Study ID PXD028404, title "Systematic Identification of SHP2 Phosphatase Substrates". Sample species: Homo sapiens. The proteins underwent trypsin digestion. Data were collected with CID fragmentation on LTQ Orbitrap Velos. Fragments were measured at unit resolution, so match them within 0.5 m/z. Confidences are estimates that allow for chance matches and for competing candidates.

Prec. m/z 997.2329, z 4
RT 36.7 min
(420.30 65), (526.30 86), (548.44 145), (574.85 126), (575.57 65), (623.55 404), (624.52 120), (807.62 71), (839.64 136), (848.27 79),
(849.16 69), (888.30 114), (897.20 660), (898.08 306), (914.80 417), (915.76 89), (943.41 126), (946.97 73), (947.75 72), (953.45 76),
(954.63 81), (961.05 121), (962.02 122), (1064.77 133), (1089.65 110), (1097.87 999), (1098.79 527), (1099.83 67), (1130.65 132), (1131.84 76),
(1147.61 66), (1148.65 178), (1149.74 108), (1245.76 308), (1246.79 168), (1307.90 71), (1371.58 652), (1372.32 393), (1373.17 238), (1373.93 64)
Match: GSYNRAPQQQPPPQQPPPPQPPPQQPPPPPSYS(+79.97)PAR (prob. 0.65); or GSYNRAPQQQPPPQQPPPPQPPPQQPPPPPSY(+79.97)SPAR (prob. 0.15); or GSYNRAPQQQPPPQQPPPPQPPPQQPPPPPS(+79.97)YSPAR (prob. 0.10)
Ion assignments for the leading candidate: y(8) 954.63, y(10) 1148.65, y(11) 1245.76, y(11)^2+ 623.55, y(16)^2+ 897.20, b(10) 1130.65, b(16)^2+ 888.30, b(20)^2+ 1097.87, b(25)^2+ 1371.58, y(5)-H3PO4 575.57, y(9)-H3PO4 953.45, y(11)-H3PO4 1147.61, y(16)-H3PO4^2+ 848.27, b(10) 13C 1131.84, y(10) 13C 1149.74, y(11) 13C 1246.79